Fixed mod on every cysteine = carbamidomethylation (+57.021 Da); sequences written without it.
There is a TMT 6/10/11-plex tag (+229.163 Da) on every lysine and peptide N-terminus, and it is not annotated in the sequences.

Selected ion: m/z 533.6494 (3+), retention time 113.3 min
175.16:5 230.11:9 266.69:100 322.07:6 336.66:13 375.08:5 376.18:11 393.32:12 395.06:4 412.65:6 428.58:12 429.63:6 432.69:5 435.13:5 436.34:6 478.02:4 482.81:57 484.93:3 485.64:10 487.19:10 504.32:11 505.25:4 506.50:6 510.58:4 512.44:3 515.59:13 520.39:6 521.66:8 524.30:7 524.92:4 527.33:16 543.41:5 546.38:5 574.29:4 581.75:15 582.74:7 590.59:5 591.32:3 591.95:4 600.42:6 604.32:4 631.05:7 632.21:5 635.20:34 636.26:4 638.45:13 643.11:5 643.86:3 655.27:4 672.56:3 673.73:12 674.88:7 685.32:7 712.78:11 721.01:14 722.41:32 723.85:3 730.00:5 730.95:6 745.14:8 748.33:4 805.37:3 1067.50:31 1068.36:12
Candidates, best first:
* YIEIGFDKR: 95%
Modifications: only the fixed ones
Chemical formula: C69[13C]8H121N15[15N]2O19
Monoisotopic mass: 1597.9234 Da
Precursor error: +1.9 ppm
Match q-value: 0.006
Peak labels:
175.16 5 y1+
230.11 9 ?
266.69 100 y2++
322.07 6 ?
336.66 13 ?
375.08 5 ?
376.18 11 ?
393.32 12 b1+
395.06 4 ?
412.65 6 ?
428.58 12 ?
429.63 6 ?
432.69 5 ?
435.13 5 ?
436.34 6 ?
478.02 4 ?
482.81 57 y6++
484.93 3 ?
485.64 10 ?
487.19 10 ?
504.32 11 ?
505.25 4 ?
506.50 6 ?
510.58 4 ?
512.44 3 ?
515.59 13 ?
520.39 6 ?
521.66 8 ?
524.30 7 ?
524.92 4 ?
527.33 16 ?
543.41 5 ?
546.38 5 ?
574.29 4 ?
581.75 15 ?
582.74 7 ?
590.59 5 ?
591.32 3 ?
591.95 4 ?
600.42 6 ?
604.32 4 ?
631.05 7 ?
632.21 5 ?
635.20 34 b3+
636.26 4 b3+ isotope
638.45 13 ?
643.11 5 ?
643.86 3 ?
655.27 4 ?
672.56 3 ?
673.73 12 ?
674.88 7 ?
685.32 7 ?
712.78 11 b8++
721.01 14 ?
722.41 32 ?
723.85 3 ?
730.00 5 ?
730.95 6 ?
745.14 8 ?
748.33 4 b4+
805.37 3 b5+
1067.50 31 b7+
1068.36 12 b7+ isotope

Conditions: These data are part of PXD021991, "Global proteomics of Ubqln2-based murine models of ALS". Species listed for the study: Homo sapiens and Mus musculus. Recorded for this sample: material: hippocampus; tmt channels: Ubqln2 knockout and wild type littermates mixed; method: TMT10-plex SPS-MS3, Orbitrap Fusion; fraction: 3. The proteins were cleaved with trypsin. The peptide ions were fragmented by CID. Fragments were measured at unit resolution, so match them within 0.5 m/z.